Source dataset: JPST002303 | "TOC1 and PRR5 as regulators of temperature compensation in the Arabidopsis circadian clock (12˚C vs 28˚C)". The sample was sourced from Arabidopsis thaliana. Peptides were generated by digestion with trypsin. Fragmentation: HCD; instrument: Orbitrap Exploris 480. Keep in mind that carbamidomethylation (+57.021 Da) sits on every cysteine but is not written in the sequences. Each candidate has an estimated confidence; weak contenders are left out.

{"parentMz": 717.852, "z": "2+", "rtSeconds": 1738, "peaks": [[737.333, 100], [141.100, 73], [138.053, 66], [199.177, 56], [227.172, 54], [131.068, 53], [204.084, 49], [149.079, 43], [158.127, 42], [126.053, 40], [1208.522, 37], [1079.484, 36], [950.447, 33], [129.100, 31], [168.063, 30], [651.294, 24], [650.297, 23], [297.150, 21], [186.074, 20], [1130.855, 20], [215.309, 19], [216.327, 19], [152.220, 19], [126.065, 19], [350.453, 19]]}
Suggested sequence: ILEENVSSSTAER, 90%
Theoretical neutral mass: 1433.6998 Da
Matched intensity: 36%
Backbone bonds with an ion: 5 of 12
Peak annotations:
  650.30 y6
  737.33 y7
  950.45 y9
  1079.48 y10
  1208.52 y11
  227.17 b2
  199.18 a2